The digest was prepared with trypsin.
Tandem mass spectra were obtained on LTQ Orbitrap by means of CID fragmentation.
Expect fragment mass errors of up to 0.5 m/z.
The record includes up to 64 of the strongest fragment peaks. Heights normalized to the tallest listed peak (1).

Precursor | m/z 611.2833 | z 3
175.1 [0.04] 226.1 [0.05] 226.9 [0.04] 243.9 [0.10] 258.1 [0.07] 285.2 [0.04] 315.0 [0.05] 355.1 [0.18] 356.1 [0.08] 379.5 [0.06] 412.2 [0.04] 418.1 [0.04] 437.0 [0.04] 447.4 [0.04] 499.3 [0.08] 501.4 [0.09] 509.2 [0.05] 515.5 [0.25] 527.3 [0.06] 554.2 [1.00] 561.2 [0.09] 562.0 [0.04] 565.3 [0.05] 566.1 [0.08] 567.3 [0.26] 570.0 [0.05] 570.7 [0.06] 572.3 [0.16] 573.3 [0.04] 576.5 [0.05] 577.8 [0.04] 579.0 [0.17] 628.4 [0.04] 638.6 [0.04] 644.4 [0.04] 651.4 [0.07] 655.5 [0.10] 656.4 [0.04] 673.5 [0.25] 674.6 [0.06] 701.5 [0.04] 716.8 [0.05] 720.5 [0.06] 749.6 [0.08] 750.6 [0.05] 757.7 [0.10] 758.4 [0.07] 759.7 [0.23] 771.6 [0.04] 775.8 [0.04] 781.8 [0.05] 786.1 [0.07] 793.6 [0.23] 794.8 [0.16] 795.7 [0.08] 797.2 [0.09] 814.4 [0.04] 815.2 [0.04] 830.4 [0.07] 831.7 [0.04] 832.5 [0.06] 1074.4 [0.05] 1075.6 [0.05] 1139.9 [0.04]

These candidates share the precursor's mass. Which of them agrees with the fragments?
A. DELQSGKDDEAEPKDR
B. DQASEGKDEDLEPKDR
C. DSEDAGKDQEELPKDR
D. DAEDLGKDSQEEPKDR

Candidate B.

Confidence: almost certain, 99%
Fragment ions: 501.4 is y8++, 515.5 is y4, 567.3 is y15-H2O+++, 644.4 is y5, 757.7 is y6, 759.7 is y13++